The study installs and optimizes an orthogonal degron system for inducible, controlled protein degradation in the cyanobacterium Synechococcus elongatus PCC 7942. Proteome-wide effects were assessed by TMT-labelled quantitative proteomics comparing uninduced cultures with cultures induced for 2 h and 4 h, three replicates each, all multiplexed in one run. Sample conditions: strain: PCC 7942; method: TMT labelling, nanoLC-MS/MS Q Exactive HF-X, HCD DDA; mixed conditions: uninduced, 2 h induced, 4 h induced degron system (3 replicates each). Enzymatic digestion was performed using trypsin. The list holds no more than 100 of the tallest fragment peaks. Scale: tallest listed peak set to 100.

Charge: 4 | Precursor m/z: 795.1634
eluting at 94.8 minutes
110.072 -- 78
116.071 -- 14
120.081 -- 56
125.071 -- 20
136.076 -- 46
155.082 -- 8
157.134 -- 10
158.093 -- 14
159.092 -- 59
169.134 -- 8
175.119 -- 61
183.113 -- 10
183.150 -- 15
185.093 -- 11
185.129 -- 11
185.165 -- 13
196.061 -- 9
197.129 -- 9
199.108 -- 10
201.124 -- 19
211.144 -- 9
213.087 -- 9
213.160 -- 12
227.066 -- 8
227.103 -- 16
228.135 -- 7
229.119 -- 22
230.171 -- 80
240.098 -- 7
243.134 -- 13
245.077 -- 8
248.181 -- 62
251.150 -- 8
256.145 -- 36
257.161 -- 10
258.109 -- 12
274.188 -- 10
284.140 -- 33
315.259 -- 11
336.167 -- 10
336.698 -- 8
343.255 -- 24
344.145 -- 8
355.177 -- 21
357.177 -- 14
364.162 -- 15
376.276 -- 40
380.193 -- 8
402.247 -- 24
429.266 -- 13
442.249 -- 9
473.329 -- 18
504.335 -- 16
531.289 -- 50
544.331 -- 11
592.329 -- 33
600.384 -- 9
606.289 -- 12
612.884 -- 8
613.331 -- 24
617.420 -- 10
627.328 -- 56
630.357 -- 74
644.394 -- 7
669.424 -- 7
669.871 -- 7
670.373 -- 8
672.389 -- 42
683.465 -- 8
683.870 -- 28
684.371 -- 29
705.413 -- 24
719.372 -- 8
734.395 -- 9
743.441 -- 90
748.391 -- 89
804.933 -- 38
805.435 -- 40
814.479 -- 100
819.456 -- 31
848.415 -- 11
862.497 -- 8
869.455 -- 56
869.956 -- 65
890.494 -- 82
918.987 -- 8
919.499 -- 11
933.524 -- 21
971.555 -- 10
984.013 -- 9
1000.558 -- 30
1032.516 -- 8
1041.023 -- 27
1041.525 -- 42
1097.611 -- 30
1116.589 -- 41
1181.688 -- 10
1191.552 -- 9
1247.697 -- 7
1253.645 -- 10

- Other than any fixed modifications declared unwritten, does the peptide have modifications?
  Yes, list a TMT 6/10/11-plex tag on the N-terminus.

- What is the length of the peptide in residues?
  A total of 25 residues.

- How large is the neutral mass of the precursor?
  Applying (m/z − 1.00728) × 4 yields 3176.624 Da.

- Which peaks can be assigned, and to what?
  175.119 y1 | 274.188 y2 | 402.247 y3 | 531.289 y4 | 630.357 y5 | 743.441 y6 | 814.479 y7 | 1000.558 y8 | 1097.611 y9 | 343.255 b1 | 544.331 b3 | 672.389 b4 | 819.456 b5 | 890.494 b6 | 1116.589 b8 | 1253.645 b9 | 627.328 b9^2 | 683.870 b10^2 | 748.391 b11^2 | 804.933 b12^2 | 869.455 b13^2 | 918.987 b14^2 | 1041.023 b16^2 | 158.093 y1-17 | 257.161 y2-17 | 613.331 y5-17 | 1032.516 b16-17^2 | 315.259 a1 | 644.394 a4 | 862.497 a6 | 157.134 int AL-28 | 185.093 int DP-28 | 185.129 int AL | 185.165 int LV-28 | 199.108 int PE-28 | 201.124 int EV-28 | 213.087 int DP | 213.160 int LV | 227.066 int ED-18 | 227.103 int PE | 228.135 int QV | 229.119 int EV | 240.098 int EQ-18 | 243.134 int LE | 245.077 int ED | 251.150 int HL | 256.145 int PW-28 | 258.109 int EQ | 284.140 int PW | 344.145 int VED | 355.177 int PWA | 357.177 int VEQ | 364.162 int PEH | 380.193 int EHL | 606.289 int PEHLE | 719.372 int PEHLEL | 110.072 Imm-H | 120.081 Imm-F | 159.092 Imm-W | 230.171 tag ion | 684.371 b10^2 M+1 | 805.435 b12^2 M+1 | 869.956 b13^2 M+1 | 1041.525 b16^2 M+1

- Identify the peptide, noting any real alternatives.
    [+229.1629]-LSNQFAPEHLELEVEDPWALVEQVR | confident, 99%

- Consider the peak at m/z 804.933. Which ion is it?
  The peak at m/z 804.933 comes from b12^2, that is, the first 12 residues (LSNQFAPEHLEL), charge 2+.

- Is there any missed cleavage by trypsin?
  No missed cleavages.

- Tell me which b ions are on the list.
  b1, b3, b4, b5, b6, b8, b9, b10, b11, b12, b13, b14 and b16.